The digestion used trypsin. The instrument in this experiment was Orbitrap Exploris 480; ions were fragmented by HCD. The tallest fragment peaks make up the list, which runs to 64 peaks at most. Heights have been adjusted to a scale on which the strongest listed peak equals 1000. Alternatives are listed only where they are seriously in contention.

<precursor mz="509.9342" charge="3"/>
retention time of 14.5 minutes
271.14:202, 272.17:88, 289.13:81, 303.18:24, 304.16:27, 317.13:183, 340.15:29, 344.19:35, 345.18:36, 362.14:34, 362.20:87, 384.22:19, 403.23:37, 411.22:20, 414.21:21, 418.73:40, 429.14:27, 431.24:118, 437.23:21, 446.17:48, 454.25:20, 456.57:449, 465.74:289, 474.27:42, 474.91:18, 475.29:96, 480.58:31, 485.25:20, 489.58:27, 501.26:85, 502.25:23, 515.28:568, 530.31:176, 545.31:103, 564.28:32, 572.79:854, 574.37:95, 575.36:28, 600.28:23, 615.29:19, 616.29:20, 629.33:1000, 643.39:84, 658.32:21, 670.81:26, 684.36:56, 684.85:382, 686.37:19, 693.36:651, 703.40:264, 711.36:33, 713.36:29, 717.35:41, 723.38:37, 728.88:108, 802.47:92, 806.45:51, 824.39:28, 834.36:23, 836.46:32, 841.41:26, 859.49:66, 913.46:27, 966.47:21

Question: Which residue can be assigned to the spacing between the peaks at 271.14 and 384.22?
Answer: Observed difference: 113.08. Matching residue: leucine or isoleucine (L/I). Residue mass: 113.08.

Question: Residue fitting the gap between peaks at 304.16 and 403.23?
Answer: The two peaks differ by 99.07; this matches valine (V), residue mass 99.07.

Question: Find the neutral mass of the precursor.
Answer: 1526.781 Da = 3 × (m/z − 1.00728).

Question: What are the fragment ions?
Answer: y2 304.16; y3 403.23; y4 474.27; y7 717.35; y8(2+) 437.23; y9(2+) 465.74; y10(2+) 515.28; y11(2+) 572.79; y12(2+) 629.33; y13(2+) 693.36; y14(2+) 728.88; b3 271.14; b4 384.22; y9-17 913.46; y13-18(2+) 684.36; y13-17(2+) 684.85; b10-17 966.47

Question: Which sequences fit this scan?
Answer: AAQLDVGRGDAAVER - 99%
Another precursor seems to contribute: C(cam)GVEVIQSK (2+, m/z 510.26): b3 317.13; y3 362.20; b4 446.17; y6 703.40; y7 802.47; y8 859.49